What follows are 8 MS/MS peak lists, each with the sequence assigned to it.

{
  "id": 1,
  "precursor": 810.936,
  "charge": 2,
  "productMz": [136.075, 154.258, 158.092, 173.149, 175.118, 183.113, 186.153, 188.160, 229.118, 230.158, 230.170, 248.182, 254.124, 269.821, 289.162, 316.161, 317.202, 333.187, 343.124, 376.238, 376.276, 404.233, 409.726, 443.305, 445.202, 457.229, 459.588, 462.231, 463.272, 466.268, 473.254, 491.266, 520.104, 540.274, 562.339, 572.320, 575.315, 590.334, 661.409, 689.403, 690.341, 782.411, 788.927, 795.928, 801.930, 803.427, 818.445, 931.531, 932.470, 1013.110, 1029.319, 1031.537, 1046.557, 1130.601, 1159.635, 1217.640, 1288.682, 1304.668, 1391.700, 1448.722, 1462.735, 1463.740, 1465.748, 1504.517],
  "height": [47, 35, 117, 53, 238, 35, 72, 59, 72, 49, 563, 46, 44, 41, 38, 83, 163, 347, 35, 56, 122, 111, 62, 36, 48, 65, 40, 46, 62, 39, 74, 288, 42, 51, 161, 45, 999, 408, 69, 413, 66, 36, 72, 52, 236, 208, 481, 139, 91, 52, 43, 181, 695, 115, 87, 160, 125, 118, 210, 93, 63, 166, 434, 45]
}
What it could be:
  [TMT6plex]-SSSVVELDLEGTR (prob. 0.99)
Molecular formula: C65[13C]4H118N17[15N]O26 | Monoisotopic mass: 1619.8569 Da | Cleavages seen: 11 of 12 | Precursor neutral mass: 1619.857 Da
Marked peaks: y5 575.32, b8 1046.56, cleaved tag 230.17, b6 818.45, b5 689.40, b4 590.33, y3 333.19, b3 491.27, y1 175.12, p-H2O^2 801.93, y7 803.43, y9 1031.54, b1 317.20, a4 562.34, y11 1217.64, b7 931.53, b10 1288.68, y12 1304.67, y1-NH3 158.09, y10 1130.60, b2 404.23, y8 932.47, b9 1159.64, y3-NH3 316.16, b3-H2O 473.25, int VE 229.12, a5 661.41, y6 690.34, int VELD 457.23, a3 463.27, a2 376.24, y4-NH3 445.20, y4 462.23, b4-H2O 572.32

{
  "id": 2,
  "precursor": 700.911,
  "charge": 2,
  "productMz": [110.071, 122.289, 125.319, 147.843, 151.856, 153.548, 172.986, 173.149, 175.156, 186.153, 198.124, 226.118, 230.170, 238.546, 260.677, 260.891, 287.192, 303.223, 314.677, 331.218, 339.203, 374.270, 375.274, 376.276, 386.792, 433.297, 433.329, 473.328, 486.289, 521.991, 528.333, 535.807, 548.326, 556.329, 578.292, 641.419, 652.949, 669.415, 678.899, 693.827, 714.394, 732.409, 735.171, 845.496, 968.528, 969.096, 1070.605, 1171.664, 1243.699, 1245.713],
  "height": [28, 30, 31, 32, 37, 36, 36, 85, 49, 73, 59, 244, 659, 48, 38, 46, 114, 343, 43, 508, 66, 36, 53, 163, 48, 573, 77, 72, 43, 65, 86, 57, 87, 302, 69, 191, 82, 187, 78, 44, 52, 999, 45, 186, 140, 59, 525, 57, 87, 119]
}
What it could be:
  [TMT6plex]-TPQLPSDGK[TMT6plex] (prob. 0.99)
Molecular formula: C56[13C]8H107N13[15N]2O19 | Monoisotopic mass: 1399.8077 Da | Cleavages seen: 6 of 8 | Precursor neutral mass: 1399.807 Da
Marked peaks: y5 732.41, cleaved tag 230.17, y2 433.30, y8 1070.61, b1 331.22, a1 303.22, b3 556.33, int PQ 226.12, a4 641.42, b4 669.42, y6 845.50, y1 376.28, b7 968.53, y3 548.33, a3 528.33, int PQL 339.20, int PQ-CO 198.12, y8^2 535.81, y5-H2O 714.39

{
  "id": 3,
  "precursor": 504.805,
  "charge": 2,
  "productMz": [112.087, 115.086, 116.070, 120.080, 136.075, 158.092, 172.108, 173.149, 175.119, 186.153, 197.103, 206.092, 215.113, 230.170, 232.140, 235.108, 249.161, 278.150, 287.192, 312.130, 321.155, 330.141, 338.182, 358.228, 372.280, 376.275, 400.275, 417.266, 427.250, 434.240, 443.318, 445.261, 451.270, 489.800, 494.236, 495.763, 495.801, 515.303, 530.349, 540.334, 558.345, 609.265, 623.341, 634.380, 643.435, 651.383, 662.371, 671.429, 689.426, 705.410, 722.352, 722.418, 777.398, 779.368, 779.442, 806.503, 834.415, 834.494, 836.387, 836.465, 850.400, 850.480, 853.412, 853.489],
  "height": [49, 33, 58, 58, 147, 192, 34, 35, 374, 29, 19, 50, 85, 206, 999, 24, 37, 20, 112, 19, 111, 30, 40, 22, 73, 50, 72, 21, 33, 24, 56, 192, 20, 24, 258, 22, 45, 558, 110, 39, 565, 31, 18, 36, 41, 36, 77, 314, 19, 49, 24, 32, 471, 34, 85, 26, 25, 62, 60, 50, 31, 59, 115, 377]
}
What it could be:
  [TMT6plex]-GASLIYR (prob. 0.90)
  [TMT6plex]-GASLLYR (prob. 0.05)
The I/L forms fit the peaks equally well.
Molecular formula: C43[13C]4H78N11[15N]O12 | Monoisotopic mass: 1007.5967 Da | Cleavages seen: 6 of 6 | Precursor neutral mass: 1007.595 Da
Marked peaks (first sequence): b4 558.35, y1 175.12, b5 671.43, cleaved tag 230.17, b3 445.26, y1-NH3 158.09, Y immonium 136.08, b1 287.19, y2-NH3 321.16, a4 530.35, b6 834.49, R-NH3 immonium 112.09, p-H2O^2 495.80, a5 643.44, y2 338.18, b4-H2O 540.33, y5 651.38, b3-H2O 427.25, y6 722.42, a6 806.50, y3-NH3 434.24, b2 358.23, a3 417.27, y3 451.27

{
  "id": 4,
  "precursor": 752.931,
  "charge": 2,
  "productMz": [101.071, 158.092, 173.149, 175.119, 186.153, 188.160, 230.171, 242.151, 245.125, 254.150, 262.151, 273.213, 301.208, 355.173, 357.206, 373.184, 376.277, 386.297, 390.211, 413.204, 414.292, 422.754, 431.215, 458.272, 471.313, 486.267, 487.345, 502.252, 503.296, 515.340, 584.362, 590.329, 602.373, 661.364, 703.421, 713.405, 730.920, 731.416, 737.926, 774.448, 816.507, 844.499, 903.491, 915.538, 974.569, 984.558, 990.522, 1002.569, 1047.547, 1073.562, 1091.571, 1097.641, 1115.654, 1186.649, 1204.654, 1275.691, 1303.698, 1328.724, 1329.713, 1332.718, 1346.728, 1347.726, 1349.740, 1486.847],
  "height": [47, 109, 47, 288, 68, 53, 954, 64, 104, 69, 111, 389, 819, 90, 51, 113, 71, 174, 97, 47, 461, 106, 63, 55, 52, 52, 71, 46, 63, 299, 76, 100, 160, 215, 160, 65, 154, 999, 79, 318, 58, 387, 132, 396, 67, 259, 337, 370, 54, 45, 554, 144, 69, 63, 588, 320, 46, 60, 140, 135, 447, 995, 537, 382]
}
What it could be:
  [TMT6plex]-ALTSEIASLQSR (prob. 0.99)
Molecular formula: C61[13C]4H114N17[15N]O22 | Monoisotopic mass: 1503.8460 Da | Cleavages seen: 11 of 11 | Precursor neutral mass: 1503.847 Da
Marked peaks: b5 731.42, cleaved tag 230.17, b1 301.21, y11 1204.65, y10 1091.57, b2 414.29, b7 915.54, a1 273.21, b6 844.50, b8 1002.57, y9 990.52, y7 774.45, b3 515.34, y1 175.12, b8-H2O 984.56, y6 661.36, a2 386.30, a5 703.42, b4 602.37, b9-H2O 1097.64, y8 903.49, y3-NH3 373.18, y2 262.15, y1-NH3 158.09, y2-NH3 245.13, y5 590.33, y3 390.21, b4-H2O 584.36, a3 487.35, b9 1115.65, a8 974.57, b5-H2O 713.41, int LQ 242.15, y4 503.30, int LTSE 431.22, y11-H2O 1186.65, a6 816.51, y4-NH3 486.27, Q immonium 101.07, y10-H2O 1073.56

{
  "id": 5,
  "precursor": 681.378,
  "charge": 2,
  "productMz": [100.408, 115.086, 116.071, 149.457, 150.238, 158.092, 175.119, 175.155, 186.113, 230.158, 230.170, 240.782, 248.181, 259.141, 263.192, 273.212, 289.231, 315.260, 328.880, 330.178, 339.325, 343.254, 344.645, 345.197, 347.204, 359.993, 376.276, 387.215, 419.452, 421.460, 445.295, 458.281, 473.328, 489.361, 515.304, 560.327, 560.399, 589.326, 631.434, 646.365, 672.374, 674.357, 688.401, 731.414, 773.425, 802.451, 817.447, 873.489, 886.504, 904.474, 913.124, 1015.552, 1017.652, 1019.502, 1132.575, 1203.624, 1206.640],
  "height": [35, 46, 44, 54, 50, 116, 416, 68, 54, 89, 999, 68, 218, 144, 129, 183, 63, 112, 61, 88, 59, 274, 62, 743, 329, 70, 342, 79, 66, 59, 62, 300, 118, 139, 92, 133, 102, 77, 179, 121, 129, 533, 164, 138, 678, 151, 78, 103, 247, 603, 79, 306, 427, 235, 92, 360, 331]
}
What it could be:
  [TMT6plex]-IDSEVLEATR (prob. 0.99)
Molecular formula: C55[13C]4H101N14[15N]O21 | Monoisotopic mass: 1360.7401 Da | Cleavages seen: 8 of 9 | Precursor neutral mass: 1360.741 Da
Marked peaks: cleaved tag 230.17, b5 773.43, y8 904.47, b4 674.36, y1 175.12, y3 347.20, b7 1015.55, b2 458.28, b1 343.25, b6 886.50, y9 1019.50, y6 688.40, y2-NH3 259.14, p-H2O^2 672.37, a4 646.37, y1-NH3 158.09, a1 315.26, y3-NH3 330.18, y7 817.45, y5 589.33

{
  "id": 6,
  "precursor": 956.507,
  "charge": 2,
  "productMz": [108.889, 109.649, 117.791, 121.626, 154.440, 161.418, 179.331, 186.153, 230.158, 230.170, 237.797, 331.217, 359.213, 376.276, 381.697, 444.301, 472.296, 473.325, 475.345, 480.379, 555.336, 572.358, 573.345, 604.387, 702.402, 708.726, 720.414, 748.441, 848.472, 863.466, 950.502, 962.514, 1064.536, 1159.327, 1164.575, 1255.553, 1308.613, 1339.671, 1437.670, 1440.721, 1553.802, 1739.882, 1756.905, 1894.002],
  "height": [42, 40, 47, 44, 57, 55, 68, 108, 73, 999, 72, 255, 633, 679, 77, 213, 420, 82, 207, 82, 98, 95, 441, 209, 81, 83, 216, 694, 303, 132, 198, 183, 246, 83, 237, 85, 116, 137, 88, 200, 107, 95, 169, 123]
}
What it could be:
  [TMT6plex]-ELTFQNSDGSEVK[TMT6plex] (prob. 0.99)
Molecular formula: C77[13C]8H136N18[15N]2O29 | Monoisotopic mass: 1910.9991 Da | Cleavages seen: 11 of 12 | Precursor neutral mass: 1910.999 Da
Marked peaks: cleaved tag 230.17, y5 748.44, y1 376.28, b1 359.21, b3 573.35, b2 472.30, b5 848.47, a1 331.22, y8 1064.54, b8 1164.58, b4 720.41, a2 444.30, y3 604.39, y2 475.35, y11 1440.72, y7 950.50, b6 962.51, y10 1339.67, y6 863.47, y12 1553.80, b3-H2O 555.34, b11 1437.67, b4-H2O 702.40

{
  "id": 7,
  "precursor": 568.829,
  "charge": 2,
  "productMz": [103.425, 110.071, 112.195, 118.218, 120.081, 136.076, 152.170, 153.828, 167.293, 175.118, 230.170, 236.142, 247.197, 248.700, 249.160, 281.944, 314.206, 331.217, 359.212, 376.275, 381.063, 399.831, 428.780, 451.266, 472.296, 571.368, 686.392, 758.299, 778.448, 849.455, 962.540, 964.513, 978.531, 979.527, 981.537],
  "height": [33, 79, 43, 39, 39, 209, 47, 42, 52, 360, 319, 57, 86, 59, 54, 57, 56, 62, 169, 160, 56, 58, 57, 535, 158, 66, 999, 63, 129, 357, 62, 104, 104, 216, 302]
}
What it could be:
  [TMT6plex]-ELVDYLR (prob. 0.95)
Molecular formula: C49[13C]4H86N11[15N]O15 | Monoisotopic mass: 1135.6440 Da | Cleavages seen: 6 of 6 | Precursor neutral mass: 1135.643 Da
Marked peaks: b4 686.39, y3 451.27, y1 175.12, b5 849.46, cleaved tag 230.17, Y immonium 136.08, b1 359.21, b2 472.30, y6 778.45, b3 571.37, a1 331.22, b6 962.54

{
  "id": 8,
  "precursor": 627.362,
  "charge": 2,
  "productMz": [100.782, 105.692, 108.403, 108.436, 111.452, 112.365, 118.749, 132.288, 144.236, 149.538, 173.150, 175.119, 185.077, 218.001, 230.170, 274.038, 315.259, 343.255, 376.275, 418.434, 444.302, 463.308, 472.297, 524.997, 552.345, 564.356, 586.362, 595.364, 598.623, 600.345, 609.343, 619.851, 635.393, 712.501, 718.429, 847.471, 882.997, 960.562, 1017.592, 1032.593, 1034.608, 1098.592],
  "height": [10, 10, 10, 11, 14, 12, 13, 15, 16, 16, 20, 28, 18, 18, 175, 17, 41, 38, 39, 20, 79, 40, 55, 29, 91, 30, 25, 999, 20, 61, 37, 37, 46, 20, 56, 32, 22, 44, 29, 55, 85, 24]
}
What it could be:
  [TMT6plex]-LEM[Oxidation]ATSK[TMT6plex] (prob. 0.90)
Molecular formula: C48[13C]8H98N10[15N]2O17S | Monoisotopic mass: 1252.7103 Da | Cleavages seen: 6 of 6 | Precursor neutral mass: 1252.709 Da
Marked peaks: p-CH4SO^2 595.36, cleaved tag 230.17, a2 444.30, y5-CH4SO 718.43, b2 472.30, y4 635.39, a1 315.26, y2 463.31, y1 376.28, b1 343.26, y6-CH4SO 847.47, y3 564.36

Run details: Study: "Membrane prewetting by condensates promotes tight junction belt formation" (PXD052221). organism=Canis lupus familiaris. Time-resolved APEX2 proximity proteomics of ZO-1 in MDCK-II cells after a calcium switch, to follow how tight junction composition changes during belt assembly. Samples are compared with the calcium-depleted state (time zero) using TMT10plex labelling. Digestion was done with trypsin. Mass spectrometer used: Orbitrap Fusion Lumos.